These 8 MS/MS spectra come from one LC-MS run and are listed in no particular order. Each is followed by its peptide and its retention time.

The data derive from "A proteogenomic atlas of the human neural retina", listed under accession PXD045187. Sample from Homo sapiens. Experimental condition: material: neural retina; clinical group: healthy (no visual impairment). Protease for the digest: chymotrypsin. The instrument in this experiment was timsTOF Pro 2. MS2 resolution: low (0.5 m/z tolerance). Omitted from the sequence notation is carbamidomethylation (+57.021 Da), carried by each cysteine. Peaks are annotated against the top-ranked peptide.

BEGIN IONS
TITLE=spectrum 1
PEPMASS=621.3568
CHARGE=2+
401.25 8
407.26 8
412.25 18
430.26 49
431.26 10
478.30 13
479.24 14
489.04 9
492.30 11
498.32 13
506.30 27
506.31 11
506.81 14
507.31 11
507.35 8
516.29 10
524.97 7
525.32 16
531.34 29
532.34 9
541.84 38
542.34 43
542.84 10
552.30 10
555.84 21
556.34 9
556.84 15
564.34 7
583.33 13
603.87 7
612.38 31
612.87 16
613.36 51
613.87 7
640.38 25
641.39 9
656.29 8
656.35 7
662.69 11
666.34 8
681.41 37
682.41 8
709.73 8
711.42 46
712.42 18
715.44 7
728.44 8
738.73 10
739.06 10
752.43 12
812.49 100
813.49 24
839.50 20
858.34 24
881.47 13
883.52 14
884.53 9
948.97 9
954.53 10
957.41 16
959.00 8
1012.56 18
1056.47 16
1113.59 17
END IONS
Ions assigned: 531.34 [y5] | 715.44 [y7] | 812.49 [y8] | 883.52 [y9] | 1012.56 [y10] | 1113.59 [y11] | 430.26 [b4] | 640.38 [b6] | 711.42 [b7] | 839.50 [b8] | 954.53 [b9] | 412.25 [b4-H2O] | 612.38 [prec-H2O++] | 431.26 [b4 isotope] | 532.34 [y5 isotope] | 641.39 [b6 isotope] | 712.42 [b7 isotope] | 813.49 [y8 isotope] | 884.53 [y9 isotope]
Hits: {"KTEAPLAKDGVL": 0.99}
RT (min): 18.7

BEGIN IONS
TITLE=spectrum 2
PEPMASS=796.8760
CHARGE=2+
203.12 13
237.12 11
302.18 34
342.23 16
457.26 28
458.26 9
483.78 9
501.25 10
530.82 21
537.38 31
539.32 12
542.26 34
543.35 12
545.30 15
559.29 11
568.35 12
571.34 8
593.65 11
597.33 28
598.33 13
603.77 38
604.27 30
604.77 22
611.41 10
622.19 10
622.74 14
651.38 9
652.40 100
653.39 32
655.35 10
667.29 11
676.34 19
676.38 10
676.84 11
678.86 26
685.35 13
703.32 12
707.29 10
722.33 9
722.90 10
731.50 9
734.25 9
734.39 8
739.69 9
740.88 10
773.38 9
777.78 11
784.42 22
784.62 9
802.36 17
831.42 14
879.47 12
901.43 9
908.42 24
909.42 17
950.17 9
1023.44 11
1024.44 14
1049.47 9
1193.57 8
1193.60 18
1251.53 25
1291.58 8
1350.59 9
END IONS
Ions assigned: 302.18 [y2] | 545.30 [y4] | 908.42 [y7] | 1023.44 [y8] | 1251.53 [y10] | 1350.59 [y11] | 342.23 [b3] | 457.26 [b4] | 685.35 [b6] | 1291.58 [b11] | 901.43 [b8-H2O] | 542.26 [a5] | 458.26 [b4 isotope] | 909.42 [y7 isotope]
Hits: {"LEVDLDSFEDKPW": 0.99}
RT (min): 38.5

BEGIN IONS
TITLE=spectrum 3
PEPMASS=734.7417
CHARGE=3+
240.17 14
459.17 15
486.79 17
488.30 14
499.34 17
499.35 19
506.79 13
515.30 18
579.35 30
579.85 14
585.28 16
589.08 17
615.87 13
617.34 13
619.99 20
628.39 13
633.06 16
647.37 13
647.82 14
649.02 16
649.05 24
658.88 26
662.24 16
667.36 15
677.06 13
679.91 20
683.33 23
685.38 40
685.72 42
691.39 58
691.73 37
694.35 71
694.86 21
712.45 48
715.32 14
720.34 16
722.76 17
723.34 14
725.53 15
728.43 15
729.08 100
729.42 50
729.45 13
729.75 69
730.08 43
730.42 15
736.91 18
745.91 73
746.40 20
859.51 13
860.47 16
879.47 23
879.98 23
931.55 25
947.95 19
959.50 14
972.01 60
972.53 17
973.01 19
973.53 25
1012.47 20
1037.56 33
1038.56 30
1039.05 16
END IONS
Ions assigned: 712.45 [y7] | 859.51 [y8] | 615.87 [y12++] | 679.91 [y13++] | 973.53 [y18++] | 1037.56 [y19++] | 499.35 [b4] | 628.39 [b5] | 715.32 [b6] | 972.53 [b8] | 486.79 [b8++] | 579.35 [b10++] | 745.91 [b13++] | 879.47 [b16++] | 972.01 [b18++] | 691.39 [b19+++] | 694.35 [y7-H2O] | 240.17 [b2-H2O] | 729.08 [prec-H2O+++]
Hits: {"KEKIESEKGKDAFPVAGQKL": 0.99}
RT (min): 15.3

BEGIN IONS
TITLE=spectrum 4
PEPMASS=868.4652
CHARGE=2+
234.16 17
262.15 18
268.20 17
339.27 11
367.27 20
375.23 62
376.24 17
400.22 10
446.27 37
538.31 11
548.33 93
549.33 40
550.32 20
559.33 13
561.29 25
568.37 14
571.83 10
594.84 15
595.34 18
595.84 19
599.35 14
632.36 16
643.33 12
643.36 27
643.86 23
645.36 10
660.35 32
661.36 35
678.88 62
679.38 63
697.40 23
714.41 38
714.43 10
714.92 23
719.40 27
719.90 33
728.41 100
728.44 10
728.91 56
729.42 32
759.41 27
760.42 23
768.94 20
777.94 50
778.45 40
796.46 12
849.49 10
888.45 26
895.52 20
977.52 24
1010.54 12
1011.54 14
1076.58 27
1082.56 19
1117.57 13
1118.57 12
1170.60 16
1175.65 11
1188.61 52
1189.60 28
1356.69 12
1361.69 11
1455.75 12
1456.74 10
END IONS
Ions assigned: 548.33 [y5] | 977.52 [y9] | 1076.58 [y10] | 1175.65 [y11] | 1361.69 [y13] | 262.15 [b2] | 375.23 [b3] | 446.27 [b4] | 561.29 [b5] | 660.35 [b6] | 759.41 [b7] | 888.45 [b8] | 1117.57 [b10] | 559.33 [b10++] | 1188.61 [b11] | 594.84 [b11++] | 1356.69 [b13] | 678.88 [b13++] | 1455.75 [b14] | 728.41 [b14++] | 777.94 [b15++] | 643.36 [b6-NH3] | 1170.60 [b11-H2O] | 234.16 [a2] | 632.36 [a6] | 376.24 [b3 isotope] | 549.33 [y5 isotope] | 1118.57 [b10 isotope] | 1189.60 [b11 isotope] | 1456.74 [b14 isotope]
Hits: {"NFIADVVEKTAPAVVY": 0.99}
RT (min): 41.8

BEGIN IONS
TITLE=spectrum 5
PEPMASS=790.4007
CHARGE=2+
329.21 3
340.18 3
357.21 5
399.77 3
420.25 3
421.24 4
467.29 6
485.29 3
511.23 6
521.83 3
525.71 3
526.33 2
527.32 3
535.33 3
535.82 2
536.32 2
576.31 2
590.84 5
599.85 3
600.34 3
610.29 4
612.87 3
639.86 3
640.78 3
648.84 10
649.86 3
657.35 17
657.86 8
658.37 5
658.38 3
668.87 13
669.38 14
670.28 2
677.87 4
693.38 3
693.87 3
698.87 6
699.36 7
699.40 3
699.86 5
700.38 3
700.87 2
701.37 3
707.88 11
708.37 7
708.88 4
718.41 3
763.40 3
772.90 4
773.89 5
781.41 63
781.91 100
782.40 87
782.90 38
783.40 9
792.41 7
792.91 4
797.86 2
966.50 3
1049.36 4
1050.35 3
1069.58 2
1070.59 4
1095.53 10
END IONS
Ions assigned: 511.23 [y4] | 610.29 [y5] | 966.50 [y8] | 1095.53 [y9] | 668.87 [y11++] | 357.21 [b3] | 485.29 [b4] | 1069.58 [b9] | 657.35 [b11++] | 707.88 [b12++] | 340.18 [b3-NH3] | 467.29 [b4-H2O] | 329.21 [a3] | 781.41 [prec-H2O++]
Hits: {"QDLKESRLVEDTF": 0.99}
RT (min): 24.1

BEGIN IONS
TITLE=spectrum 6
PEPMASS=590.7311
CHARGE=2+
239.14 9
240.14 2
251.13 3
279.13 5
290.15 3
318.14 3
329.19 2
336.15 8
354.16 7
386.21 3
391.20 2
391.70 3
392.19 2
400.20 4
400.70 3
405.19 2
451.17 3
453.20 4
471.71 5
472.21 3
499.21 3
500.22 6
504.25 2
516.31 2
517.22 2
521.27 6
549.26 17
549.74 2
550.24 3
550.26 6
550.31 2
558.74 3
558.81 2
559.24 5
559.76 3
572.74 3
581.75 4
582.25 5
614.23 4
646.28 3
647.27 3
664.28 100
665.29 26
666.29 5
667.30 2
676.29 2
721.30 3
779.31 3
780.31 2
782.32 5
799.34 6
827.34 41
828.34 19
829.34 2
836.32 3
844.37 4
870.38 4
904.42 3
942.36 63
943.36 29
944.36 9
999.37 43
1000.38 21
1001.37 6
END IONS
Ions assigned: 239.14 [y2] | 354.16 [y3] | 517.22 [y4] | 329.19 [b3] | 386.21 [b4] | 549.26 [b5] | 664.28 [b6] | 827.34 [b7] | 942.36 [b8] | 999.37 [b9] | 336.15 [y3-H2O] | 499.21 [y4-H2O] | 614.23 [y5-H2O] | 646.28 [b6-H2O] | 521.27 [a5] | 799.34 [a7] | 665.29 [b6 isotope] | 828.34 [b7 isotope] | 943.36 [b8 isotope] | 1000.38 [b9 isotope]
Hits: {"GRDGYDYDGY": 0.99}
RT (min): 17.1

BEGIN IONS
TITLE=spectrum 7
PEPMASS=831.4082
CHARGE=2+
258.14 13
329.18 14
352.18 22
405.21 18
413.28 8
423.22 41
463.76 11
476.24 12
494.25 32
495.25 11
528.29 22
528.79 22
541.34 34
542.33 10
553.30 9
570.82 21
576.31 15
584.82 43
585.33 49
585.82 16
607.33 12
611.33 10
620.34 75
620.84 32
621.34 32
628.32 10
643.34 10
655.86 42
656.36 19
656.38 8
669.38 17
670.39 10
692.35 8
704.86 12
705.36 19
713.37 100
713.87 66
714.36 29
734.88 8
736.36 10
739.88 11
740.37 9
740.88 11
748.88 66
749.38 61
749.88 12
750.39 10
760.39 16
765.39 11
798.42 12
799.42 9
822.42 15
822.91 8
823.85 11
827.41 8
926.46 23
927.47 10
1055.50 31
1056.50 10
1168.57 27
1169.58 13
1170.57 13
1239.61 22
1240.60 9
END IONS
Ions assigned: 352.18 [y3] | 423.22 [y4] | 494.25 [y5] | 607.33 [y6] | 736.36 [y7] | 760.39 [y14++] | 413.28 [b5] | 541.34 [b6] | 669.38 [b7] | 798.42 [b8] | 926.46 [b9] | 1055.50 [b10] | 1168.57 [b11] | 584.82 [b11++] | 1239.61 [b12] | 620.34 [b12++] | 655.86 [b13++] | 713.37 [b14++] | 748.88 [b15++] | 405.21 [y4-H2O] | 476.24 [y5-H2O] | 822.42 [prec-H2O++] | 495.25 [y5 isotope] | 542.33 [b6 isotope] | 670.39 [b7 isotope] | 927.47 [b9 isotope] | 1056.50 [b10 isotope] | 1169.58 [b11 isotope] | 1240.60 [b12 isotope]
Hits: {"AAAKAQQEQELAADAF": 0.99}
RT (min): 23.2

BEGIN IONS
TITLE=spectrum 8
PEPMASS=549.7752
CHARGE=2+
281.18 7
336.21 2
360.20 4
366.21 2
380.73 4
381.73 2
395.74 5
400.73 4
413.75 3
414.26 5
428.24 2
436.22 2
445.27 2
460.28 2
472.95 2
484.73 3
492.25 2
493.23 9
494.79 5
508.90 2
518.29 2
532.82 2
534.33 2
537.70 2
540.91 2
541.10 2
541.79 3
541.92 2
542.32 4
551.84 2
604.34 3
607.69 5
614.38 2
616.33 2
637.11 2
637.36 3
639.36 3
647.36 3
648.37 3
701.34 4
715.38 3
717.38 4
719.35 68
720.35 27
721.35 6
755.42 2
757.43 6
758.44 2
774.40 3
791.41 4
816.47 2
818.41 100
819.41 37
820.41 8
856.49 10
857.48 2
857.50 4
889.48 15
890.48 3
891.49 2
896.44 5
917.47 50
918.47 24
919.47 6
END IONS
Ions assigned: 281.18 [y2] | 639.36 [y6] | 896.44 [y8] | 460.28 [b4] | 604.34 [b6] | 719.35 [b7] | 818.41 [b8] | 917.47 [b9] | 534.33 [y5-H2O] | 701.34 [b7-H2O] | 889.48 [a9] | 720.35 [b7 isotope] | 819.41 [b8 isotope] | 918.47 [b9 isotope]
Hits: {"TTTRSGDVVY": 0.99}
RT (min): 13.5